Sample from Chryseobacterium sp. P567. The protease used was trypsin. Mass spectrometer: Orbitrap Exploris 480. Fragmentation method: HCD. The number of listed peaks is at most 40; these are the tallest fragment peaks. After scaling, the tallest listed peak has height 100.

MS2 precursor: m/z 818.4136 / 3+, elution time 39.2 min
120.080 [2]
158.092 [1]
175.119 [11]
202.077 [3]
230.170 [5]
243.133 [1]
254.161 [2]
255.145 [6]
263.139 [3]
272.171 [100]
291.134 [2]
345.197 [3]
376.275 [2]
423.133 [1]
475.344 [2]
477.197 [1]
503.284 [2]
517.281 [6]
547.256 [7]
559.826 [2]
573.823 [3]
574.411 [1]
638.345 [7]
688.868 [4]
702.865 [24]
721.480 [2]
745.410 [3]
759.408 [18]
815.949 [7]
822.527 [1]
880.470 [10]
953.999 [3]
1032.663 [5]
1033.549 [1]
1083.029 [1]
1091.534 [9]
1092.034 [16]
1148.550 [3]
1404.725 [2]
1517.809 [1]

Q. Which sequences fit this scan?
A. (tmt)-DSDK(tmt)EIEEIIEFC(cam)DPR
Assignment confidence: 99%

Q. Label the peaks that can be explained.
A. y2 at 272.17, b8^2 at 702.87, b9^2 at 759.41, b14^2 13C at 1092.03, y1 at 175.12, b11^2 at 880.47, b14^2 at 1091.53, b10^2 at 815.95, b7^2 at 638.35, b3 at 547.26, y2-NH3 at 255.15, b5^2 at 517.28, cleaved tag at 230.17, b6^2 at 573.82, b12^2 at 954.00, b1 at 345.20, y2-H2O at 254.16, b8 at 1404.73, immonium F at 120.08, int(IIEF) at 503.28, int(EI) at 243.13, b14-NH3^2 at 1083.03, y1-NH3 at 158.09, b5 at 1033.55, b9 at 1517.81, int(FC(cam)D) at 423.13